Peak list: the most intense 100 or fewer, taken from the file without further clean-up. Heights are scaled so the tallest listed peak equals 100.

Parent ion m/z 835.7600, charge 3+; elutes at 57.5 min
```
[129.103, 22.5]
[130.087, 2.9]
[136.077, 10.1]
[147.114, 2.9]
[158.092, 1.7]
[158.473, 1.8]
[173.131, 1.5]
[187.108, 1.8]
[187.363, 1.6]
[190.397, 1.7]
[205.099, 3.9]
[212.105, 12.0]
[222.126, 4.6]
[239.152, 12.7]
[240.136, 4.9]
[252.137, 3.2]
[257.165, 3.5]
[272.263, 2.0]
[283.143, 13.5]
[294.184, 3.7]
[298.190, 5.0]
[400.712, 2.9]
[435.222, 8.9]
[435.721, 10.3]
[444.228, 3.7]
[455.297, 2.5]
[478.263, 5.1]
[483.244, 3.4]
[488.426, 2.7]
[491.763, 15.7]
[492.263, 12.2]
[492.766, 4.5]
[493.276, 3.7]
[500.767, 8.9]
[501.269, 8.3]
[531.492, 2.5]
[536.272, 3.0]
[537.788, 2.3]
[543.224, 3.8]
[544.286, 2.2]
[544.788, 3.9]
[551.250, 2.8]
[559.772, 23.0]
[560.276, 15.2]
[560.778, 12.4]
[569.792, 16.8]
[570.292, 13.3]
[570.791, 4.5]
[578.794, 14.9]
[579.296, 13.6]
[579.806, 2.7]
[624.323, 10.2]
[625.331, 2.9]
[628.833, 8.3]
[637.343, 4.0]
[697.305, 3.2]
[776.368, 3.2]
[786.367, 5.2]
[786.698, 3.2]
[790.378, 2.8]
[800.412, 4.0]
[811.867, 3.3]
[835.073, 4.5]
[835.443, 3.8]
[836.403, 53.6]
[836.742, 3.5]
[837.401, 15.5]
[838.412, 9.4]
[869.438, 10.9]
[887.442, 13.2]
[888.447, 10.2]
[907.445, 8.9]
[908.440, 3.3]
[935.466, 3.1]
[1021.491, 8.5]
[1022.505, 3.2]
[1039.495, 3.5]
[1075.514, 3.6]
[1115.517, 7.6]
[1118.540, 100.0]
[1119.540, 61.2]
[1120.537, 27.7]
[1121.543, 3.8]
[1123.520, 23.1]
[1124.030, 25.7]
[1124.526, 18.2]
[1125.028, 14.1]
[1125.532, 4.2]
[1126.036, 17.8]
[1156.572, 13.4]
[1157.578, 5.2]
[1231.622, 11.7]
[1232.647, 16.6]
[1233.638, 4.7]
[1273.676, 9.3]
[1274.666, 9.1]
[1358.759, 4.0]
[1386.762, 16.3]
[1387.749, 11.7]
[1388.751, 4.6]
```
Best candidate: [Acetyl]-KQPAGNYSLSSVLPNAPDMAQFK 75%; else K[Acetyl]QPAGNYSLSSVLPNAPDMAQFK 15%
The fragments leave the site open.
From protein: ADP-ribosylation factor GTPase-activating protein 3 (ARFGAP3, Q9NP61)
Organism: Homo sapiens
Observed mass: 2504.258 Da
Peak assignments for the leading candidate: 129.103 y1-H2O, 130.087 y1-NH3, 136.077 imm Y, 147.114 y1, 283.143 int(PNA), 294.184 y2, 493.276 y4, 536.272 b10-NH3^2+, 543.224 int(PDMAQ), 559.772 y10^2+, 560.276 y10^2+ isotope, 560.778 y10^2+ 2nd isotope, 624.323 y5, 625.331 y5 isotope, 800.412 y15-H2O^2+, 907.445 y8, 908.440 y8 isotope, 1021.491 y9, 1118.540 y10, 1119.540 y10 isotope, 1120.537 y10 2nd isotope, 1121.543 y10 3rd isotope, 1231.622 y11

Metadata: Sample from Homo sapiens. Protease used: trypsin. Spectra were acquired by HCD fragmentation.